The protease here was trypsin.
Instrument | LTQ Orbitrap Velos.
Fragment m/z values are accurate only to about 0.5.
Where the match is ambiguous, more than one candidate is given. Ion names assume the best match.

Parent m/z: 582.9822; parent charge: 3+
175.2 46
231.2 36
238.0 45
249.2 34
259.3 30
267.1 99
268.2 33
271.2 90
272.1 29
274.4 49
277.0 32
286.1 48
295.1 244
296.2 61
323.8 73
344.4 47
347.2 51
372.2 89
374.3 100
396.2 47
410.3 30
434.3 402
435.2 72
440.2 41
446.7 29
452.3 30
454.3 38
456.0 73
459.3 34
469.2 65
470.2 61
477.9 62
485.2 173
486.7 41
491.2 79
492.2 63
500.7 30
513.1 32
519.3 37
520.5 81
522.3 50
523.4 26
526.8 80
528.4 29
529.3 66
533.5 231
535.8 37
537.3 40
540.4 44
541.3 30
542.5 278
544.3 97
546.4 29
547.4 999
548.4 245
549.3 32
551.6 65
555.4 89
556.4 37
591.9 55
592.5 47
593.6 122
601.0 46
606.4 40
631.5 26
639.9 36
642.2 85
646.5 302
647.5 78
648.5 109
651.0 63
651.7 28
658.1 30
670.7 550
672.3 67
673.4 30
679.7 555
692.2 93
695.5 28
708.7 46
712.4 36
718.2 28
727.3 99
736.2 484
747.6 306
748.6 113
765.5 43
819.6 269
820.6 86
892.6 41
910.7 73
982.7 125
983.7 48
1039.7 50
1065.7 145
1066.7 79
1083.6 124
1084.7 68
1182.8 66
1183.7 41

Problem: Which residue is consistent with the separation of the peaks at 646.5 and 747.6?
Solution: Gap 101.1: threonine (T), residue mass 101.0.

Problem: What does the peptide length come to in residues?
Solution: Peptide length = 15 residues.

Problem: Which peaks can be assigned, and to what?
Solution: y3 +SLK = 347.2 | y4 +S = 434.3 | y5 +I = 547.4 | y6 +V = 646.5 | y7 +T = 747.6 | y7++ = 374.3 | y8 +Y = 910.7 | y8++ = 456.0 | y10++ +KF = 593.6 | y11++ +D = 651.0 | y12++ +G = 679.7 | y13++ +L = 736.2 | y9-H2O++ = 520.5 | y11-H2O++ = 642.2 | y12-H2O++ = 670.7 | y13-H2O++ = 727.3 | b3-H2O = 372.2 | b5-H2O = 544.3 | b7-H2O = 819.6 | b9-H2O = 1083.6 | b9-H2O++ = 542.5 | b11-H2O++ = 648.5 | b12-H2O++ = 692.2 | a2 = 249.2 | y4 M+1 = 435.2 | y5 M+1 = 548.4 | y6 M+1 = 647.5 | y7 M+1 = 748.6 | b7-H2O M+1 = 820.6 | b9-H2O M+1 = 1084.7

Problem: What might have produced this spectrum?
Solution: EFLGDKFYTVISSLK - near certain

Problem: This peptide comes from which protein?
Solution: Ovotransferrin (P02789), residues 674 to 688 (other genes whose proteins hold it: 1).